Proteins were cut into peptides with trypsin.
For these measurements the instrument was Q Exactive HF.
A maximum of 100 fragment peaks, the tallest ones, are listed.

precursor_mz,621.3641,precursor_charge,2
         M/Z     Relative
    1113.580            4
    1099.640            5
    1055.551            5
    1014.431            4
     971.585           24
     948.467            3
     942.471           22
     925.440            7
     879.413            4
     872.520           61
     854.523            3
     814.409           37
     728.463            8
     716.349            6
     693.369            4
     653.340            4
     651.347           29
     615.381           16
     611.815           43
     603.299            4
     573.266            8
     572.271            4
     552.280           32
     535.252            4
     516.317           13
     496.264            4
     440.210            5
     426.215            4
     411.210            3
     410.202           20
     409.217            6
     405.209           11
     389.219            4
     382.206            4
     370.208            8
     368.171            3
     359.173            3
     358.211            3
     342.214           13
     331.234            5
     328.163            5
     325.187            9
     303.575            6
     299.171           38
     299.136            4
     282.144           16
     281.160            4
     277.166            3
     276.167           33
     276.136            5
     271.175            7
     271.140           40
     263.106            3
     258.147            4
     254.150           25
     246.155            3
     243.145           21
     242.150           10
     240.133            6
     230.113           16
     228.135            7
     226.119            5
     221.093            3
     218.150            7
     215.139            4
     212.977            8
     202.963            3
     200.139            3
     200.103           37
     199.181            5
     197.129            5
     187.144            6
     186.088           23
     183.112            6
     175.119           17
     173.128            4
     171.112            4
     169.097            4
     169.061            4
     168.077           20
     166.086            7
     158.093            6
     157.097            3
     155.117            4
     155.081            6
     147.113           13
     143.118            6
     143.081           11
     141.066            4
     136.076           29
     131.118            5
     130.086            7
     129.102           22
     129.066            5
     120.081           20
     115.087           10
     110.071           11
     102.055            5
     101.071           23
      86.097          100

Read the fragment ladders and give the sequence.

The precursor is at m/z 621.3641, its charge is 2+, and its neutral mass is 1240.714 Da.

Series: y; read from: C-terminus; start: water plus a proton (19.018):
y1 147.113: +128.095 = K
y2 218.150: +71.037 = A
y3 331.234: +113.084 = L/I
y5 516.317: +185.083 = a gap that fits A + N, or G + Q (order open)
y6 615.381: +99.064 = V
y7 728.463: +113.082 = L/I
y9 872.520: +144.057 = a gap that fits G + S (order open)
y10 971.585: +99.065 = V
y(n) 1099.640: +128.055 = a gap that fits Q, or A + G (order open)
Going from the last y ion to the whole peptide (MH+): 142.08 = tentatively A + A

b ions: N-terminus first, starting mass one proton (1.007):
b2 143.081: +142.074 = tentatively A + A
b3 200.103: +57.022 = G
b4 271.140: +71.037 = A
b5 370.208: +99.068 = V

From these steps alone: <gap 142.074>GAV<gap 144.057>LV<gap 185.083>LAK. Any L could be I.

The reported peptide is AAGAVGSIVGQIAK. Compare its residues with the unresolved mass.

AA weighs 142.074, for the gap of 142.074.
GS weighs 144.053, for the gap of 144.057.
GQ weighs 185.080, for the gap of 185.083.
The peptide's calculated mass is 1240.714 Da.

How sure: 99%
Fragment matches: 86.097: immonium L/I, 872.520: y9, 271.140: b4, 299.171: internal GQI, 200.103: b3, 971.585: y10, 101.071: immonium Q, 129.102: y1-H2O, 243.145: a4, 615.381: y6, 342.214: a5, 147.113: y1, 516.317: y5, 143.081: b2, 115.087: a2, 370.208: b5, 728.463: y7, 228.135: internal GAV, 130.086: y1-NH3, 218.150: y2, 409.217: b6-H2O, 240.133: internal GSI-H2O, 331.234: y3, 1099.640: y12, 258.147: internal GSI, 200.139: y2-H2O